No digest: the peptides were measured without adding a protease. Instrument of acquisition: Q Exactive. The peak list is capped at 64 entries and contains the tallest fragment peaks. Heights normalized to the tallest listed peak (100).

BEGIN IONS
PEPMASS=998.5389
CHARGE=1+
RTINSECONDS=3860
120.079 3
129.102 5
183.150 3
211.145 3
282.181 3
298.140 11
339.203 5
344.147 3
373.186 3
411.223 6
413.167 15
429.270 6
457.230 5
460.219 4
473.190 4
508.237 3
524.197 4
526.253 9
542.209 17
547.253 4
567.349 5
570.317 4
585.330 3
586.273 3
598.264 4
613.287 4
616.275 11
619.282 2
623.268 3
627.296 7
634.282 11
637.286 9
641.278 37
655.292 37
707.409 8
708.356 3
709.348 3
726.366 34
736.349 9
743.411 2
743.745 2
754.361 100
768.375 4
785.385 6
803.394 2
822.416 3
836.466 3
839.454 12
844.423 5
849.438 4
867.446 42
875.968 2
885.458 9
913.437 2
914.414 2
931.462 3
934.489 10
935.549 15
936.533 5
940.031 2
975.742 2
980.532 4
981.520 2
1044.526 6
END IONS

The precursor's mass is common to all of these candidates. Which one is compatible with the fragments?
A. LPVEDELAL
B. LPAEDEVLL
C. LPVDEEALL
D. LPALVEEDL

B
In terms of matched b and y ions, the counts are 3 for A, 8 for B, 4 for C and 4 for D.

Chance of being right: 99%
Explained peaks: b7+ (754.361) | b8+ (867.446) | internal PAEDEV (641.278) | b6+ (655.292) | a7+ (726.366) | internal PAEDE (542.209) | internal PAED (413.167) | a8+ (839.454) | internal PAE (298.140) | y8+ (885.458) | b5+ (526.253) | b7-H2O+ (736.349) | b6-H2O+ (637.286) | a6+ (627.296) | b4+ (411.223) | internal DEVL (457.230) | prec-H2O+ (980.532) | y5-H2O+ (570.317) | internal EDEV (473.190) | b8-H2O+ (849.438) | b2+ (211.145) | internal DEV (344.147) | a2+ (183.150) | b3+ (282.181) | b5-H2O+ (508.237) | prec-NH3+ (981.520)